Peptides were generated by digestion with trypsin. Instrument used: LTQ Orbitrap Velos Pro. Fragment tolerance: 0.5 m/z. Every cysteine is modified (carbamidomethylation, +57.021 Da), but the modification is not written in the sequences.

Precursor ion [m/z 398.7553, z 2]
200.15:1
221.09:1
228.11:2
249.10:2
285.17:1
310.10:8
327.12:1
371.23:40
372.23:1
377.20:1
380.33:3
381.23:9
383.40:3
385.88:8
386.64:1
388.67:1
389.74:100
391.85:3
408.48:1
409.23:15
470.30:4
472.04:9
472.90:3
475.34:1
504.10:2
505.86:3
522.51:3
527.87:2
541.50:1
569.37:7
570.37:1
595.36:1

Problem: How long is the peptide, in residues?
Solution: It contains 7 residues.

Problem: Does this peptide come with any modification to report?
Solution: No, none.

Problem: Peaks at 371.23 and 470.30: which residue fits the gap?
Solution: The interval measures 99.07 and matches valine (V), residue mass 99.07.

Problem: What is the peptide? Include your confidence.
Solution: QVVVPVR
Confidence: probable

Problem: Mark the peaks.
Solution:
b2+ 228.11
b3-NH3+ 310.10
y3+ 371.23
y3+ iso1 372.23
p-H2O++ 389.74
b4-NH3+ 409.23
y4+ 470.30
y5+ 569.37
y5+ iso1 570.37

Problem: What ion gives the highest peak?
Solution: It is p-H2O++ at m/z 389.74: the whole peptide after loss of water.

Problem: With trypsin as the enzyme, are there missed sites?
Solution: Missed cleavages: none.

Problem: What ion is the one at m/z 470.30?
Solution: For m/z 470.30, the assignment is y4+: the last 4 residues (VPVR), charge 1+.